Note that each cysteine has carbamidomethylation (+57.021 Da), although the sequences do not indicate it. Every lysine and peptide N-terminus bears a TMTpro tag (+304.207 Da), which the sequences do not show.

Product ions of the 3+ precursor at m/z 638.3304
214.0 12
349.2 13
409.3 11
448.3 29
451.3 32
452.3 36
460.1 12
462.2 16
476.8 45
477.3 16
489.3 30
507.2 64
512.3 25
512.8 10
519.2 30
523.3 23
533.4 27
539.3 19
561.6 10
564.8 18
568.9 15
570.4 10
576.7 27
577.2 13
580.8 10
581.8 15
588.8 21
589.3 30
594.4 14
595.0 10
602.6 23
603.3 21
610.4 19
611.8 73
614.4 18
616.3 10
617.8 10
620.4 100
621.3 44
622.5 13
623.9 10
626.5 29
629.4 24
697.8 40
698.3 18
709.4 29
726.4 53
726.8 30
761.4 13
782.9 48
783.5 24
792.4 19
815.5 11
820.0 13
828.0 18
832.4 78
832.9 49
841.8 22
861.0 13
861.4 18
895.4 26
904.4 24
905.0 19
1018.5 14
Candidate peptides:
1) FAWWGAEEIGLVGSS - very likely
Chemical formula: C84[13C]7H130N18[15N]2O25; Bond coverage: 11 of 14; Protein's organism: Streptomyces formicae; Neutral mass: 1911.969 Da; Specificity: one end was not made by the enzyme; Order not shown by the fragments: G5-E7, E8-I9
Fragment assignments: 349.2 [y4]; 462.2 [y5]; 519.2 [y6]; 761.4 [y8]; 1018.5 [y11]; 452.3 [b1]; 523.3 [b2]; 709.4 [b3]; 895.4 [b4]; 576.7 [b7^2]; 697.8 [b9^2]; 726.4 [b10^2]; 782.9 [b11^2]; 832.4 [b12^2]; 861.0 [b13^2]; 904.4 [b14^2]

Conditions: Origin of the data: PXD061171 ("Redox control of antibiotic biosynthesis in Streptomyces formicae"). The sample comes from Streptomyces formicae. The sample: material: whole-cell biomass; medium: SFM agar; time: 5 days growth. Proteins were cut into peptides with trypsin. Spectra were acquired by CID fragmentation; the instrument was Orbitrap Eclipse. MS2 resolution: low (0.5 m/z tolerance).